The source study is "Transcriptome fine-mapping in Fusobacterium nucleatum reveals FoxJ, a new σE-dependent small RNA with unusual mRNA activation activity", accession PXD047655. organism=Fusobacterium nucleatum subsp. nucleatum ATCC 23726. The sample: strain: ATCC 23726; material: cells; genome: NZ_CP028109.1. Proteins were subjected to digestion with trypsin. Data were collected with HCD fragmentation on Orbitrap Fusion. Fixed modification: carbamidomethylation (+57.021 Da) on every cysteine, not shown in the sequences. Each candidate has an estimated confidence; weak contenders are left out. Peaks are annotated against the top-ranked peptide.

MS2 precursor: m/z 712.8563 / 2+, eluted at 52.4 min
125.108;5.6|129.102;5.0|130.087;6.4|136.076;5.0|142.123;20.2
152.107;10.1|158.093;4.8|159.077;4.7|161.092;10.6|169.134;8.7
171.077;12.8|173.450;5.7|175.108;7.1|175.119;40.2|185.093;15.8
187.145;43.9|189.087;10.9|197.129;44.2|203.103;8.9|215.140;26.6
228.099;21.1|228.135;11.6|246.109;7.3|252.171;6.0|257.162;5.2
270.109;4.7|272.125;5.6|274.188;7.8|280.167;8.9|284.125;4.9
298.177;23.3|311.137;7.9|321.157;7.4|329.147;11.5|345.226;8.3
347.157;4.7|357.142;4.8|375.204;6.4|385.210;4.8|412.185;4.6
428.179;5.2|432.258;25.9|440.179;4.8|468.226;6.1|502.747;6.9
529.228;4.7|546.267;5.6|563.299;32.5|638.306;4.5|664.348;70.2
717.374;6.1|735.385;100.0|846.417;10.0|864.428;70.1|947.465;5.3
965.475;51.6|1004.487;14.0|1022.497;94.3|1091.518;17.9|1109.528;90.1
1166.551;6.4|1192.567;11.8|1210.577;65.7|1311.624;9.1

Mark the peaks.
175.12 is y1+ | 274.19 is y2+ | 345.23 is y3+ | 432.26 is y4+ | 563.30 is y5+ | 664.35 is y6+ | 735.39 is y7+ | 864.43 is y8+ | 965.48 is y9+ | 1022.50 is y10+ | 1109.53 is y11+ | 1210.58 is y12+ | 1311.62 is y13+ | 215.14 is b2+ | 158.09 is y1-NH3+ | 257.16 is y2-NH3+ | 546.27 is y5-NH3+ | 717.37 is y7-H2O+ | 846.42 is y8-H2O+ | 947.47 is y9-H2O+ | 1004.49 is y10-H2O+ | 502.75 is y10-H2O++ | 1091.52 is y11-H2O+ | 1192.57 is y12-H2O+ | 197.13 is b2-H2O+ | 298.18 is b3-H2O+ | 385.21 is b4-H2O+ | 187.15 is a2+ | 159.08 is internal-GT | 161.09 is internal-TS-CO | 171.08 is internal-TS-H2O | 175.11 is internal-TT-CO | 185.09 is internal-TT-H2O | 189.09 is internal-TS | 203.10 is internal-TT | 228.10 is internal-TSG-H2O | 246.11 is internal-TSG | 347.16 is internal-TTSG

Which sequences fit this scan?
LTTSGTEATMSAVR
Certainty: 0.99

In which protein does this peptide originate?
Glutamate-1-semialdehyde 2,1-aminomutase (hemL, Q8RFY7), residues 114 to 127.

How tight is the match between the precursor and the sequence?
A theoretical m/z of 712.8561 puts the error at +0.2 ppm.